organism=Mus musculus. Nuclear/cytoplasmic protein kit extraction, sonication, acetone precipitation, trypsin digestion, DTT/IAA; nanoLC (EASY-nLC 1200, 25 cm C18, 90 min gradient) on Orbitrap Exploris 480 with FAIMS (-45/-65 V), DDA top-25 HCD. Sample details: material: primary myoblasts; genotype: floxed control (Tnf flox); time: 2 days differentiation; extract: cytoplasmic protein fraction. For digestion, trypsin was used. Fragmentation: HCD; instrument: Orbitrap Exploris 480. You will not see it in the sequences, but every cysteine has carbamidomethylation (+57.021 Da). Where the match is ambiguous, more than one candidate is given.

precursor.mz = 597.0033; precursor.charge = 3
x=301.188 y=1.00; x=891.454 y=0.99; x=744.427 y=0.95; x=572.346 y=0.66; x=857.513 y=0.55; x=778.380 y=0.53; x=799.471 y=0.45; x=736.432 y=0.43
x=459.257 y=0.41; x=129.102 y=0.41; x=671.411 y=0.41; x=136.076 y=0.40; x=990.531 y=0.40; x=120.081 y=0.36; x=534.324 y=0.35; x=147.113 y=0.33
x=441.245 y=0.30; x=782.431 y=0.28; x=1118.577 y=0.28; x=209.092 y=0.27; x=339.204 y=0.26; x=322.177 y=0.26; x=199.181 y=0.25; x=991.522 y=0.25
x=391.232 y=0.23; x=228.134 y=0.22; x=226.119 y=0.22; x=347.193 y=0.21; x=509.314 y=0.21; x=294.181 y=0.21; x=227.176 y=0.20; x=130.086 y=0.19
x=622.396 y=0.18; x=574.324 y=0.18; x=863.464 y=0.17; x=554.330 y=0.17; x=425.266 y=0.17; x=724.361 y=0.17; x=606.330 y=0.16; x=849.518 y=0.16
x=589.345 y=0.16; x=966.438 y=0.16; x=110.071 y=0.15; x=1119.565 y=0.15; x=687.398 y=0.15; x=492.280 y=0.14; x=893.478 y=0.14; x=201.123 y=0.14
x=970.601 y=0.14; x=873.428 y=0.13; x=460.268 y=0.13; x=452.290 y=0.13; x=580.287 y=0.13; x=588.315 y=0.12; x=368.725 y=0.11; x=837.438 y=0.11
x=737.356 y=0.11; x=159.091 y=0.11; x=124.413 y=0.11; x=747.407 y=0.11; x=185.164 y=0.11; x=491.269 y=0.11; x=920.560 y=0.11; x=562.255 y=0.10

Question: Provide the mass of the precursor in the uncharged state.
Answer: The neutral mass is 1787.988 Da, from (m/z − 1.00728) × 3.

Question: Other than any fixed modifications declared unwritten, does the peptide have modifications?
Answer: Negative.

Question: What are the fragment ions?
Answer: 147.11 [y1+] | 301.19 [y3+] | 459.26 [y5+] | 572.35 [y6+] | 671.41 [y7+] | 799.47 [y8+] | 606.33 [b5+] | 778.38 [b7+] | 891.45 [b8+] | 990.53 [b9+] | 1118.58 [b10+] | 129.10 [y1-H2O+] | 130.09 [y1-NH3+] | 441.25 [y5-H2O+] | 554.33 [y6-H2O+] | 782.43 [y8-NH3+] | 391.23 [y8-H2O++] | 588.32 [b5-H2O+] | 863.46 [a8+] | 201.12 [internal-SL] | 228.13 [internal-VQ] | 136.08 [immonium Y]

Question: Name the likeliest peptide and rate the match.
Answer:
1. KYNSLGDLVQVLGTPGK (almost certain, 99%)